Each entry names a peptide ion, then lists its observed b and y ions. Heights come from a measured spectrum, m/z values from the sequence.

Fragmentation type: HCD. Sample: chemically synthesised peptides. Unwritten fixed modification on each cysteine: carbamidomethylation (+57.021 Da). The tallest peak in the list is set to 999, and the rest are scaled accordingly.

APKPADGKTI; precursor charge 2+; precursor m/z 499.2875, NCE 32
132.102=50(y1) 169.097=370(b2) 233.150=280(y2) 297.192=270(b3) 351.195=30(y7^2) 361.245=30(y3)
383.216=40(b8^2) 415.243=170(y8^2) 418.266=90(y4) 433.740=190(b9^2) 463.769=100(y9^2) 465.282=20(b5)
533.293=60(y5) 580.309=110(b6) 604.330=60(y6) 637.330=70(b7) 701.383=999(y7) 765.425=220(b8)
829.478=210(y8) 926.531=30(y9)

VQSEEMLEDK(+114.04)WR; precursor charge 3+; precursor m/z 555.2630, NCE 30
175.119=180(y1) 228.134=320(b2) 315.166=40(b3) 361.198=260(y2) 444.209=70(b4) 480.749=80(y6^2)
546.269=280(y7^2) 573.251=100(b5) 603.336=260(y3) 610.790=60(y8^2) 704.292=130(b6) 718.363=679(y4)
718.827=140(y10^2) 782.857=60(y11^2) 847.406=999(y5) 960.490=440(y6) 1091.530=180(y7) 1220.573=100(y8)

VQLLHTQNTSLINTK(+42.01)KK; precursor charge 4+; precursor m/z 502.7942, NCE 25
147.113=30(y1) 228.134=190(b2) 341.218=20(b3) 387.248=30(y6^2) 473.272=30(y12^3) 487.306=30(y8^2)
518.283=10(b9^2) 518.958=200(y13^3) 537.830=10(y9^2) 546.361=20(y4) 556.653=140(y14^3) 594.348=999(y15^3)
637.034=400(y16^3) 658.880=40(y11^2) 660.404=100(y5) 709.404=90(y12^2) 773.488=40(y6) 777.934=70(y13^2)
834.476=30(y14^2) 886.572=20(y7) 973.604=10(y8)

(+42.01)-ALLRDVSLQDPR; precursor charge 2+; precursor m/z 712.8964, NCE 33
175.119=90(y1) 227.139=40(b2) 272.172=999(y2) 340.223=20(b3) 496.324=20(b4) 611.351=30(b5)
715.373=20(y6) 797.452=10(b7) 814.442=30(y7) 910.536=10(b8) 929.469=30(y8) 1038.594=20(b9)
1153.621=539(b10)

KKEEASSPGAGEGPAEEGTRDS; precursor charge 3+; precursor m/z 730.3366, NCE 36
129.102=110(b2^2) 221.077=20(y2) 257.197=50(b2) 268.127=20(y5^2) 377.178=70(y3) 380.695=20(b7^2)
386.240=30(b3) 429.222=20(b8^2) 457.733=90(b9^2) 478.226=100(y4) 481.215=999(y9^2) 493.251=140(b10^2)
509.725=450(y10^2) 515.282=50(b4) 521.762=170(b11^2) 535.247=719(y5) 574.247=30(y11^2) 586.283=250(b12^2)
602.757=50(y12^2) 614.794=280(b13^2) 638.276=30(y13^2) 663.320=80(b14^2) 664.290=739(y6) 673.352=100(b6)
698.839=100(b15^2) 715.313=480(y15^2) 758.829=40(y16^2) 760.384=420(b7) 763.360=70(b16^2) 793.332=629(y7)
827.881=40(b17^2) 856.392=30(b18^2) 864.369=420(y8) 914.458=120(b9) 961.422=669(y9) 985.495=190(b10)
1018.444=639(y10) 1042.516=120(b11) 1147.486=70(y11) 1171.559=170(b12) 1204.508=190(y12) 1228.580=150(b13)
1275.545=20(y13) 1332.566=40(y14)

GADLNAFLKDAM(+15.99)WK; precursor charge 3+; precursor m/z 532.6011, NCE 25
129.066=210(b2) 244.093=100(b3) 333.192=10(y2) 397.697=10(y6^2) 454.239=10(y7^2) 527.773=40(y8^2)
551.265=20(y4) 563.292=60(y9^2) 620.313=290(y10^2) 666.292=30(y5) 676.855=270(y11^2) 734.369=999(y12^2)
794.387=20(y6) 907.471=20(y7) 1054.539=10(y8)

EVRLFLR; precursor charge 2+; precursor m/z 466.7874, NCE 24
175.119=160(y1) 288.203=30(y2) 352.732=20(y5^2) 385.219=20(b3) 402.266=999(y6^2) 435.271=70(y3)
548.355=50(y4) 645.372=20(b5) 758.456=100(b6)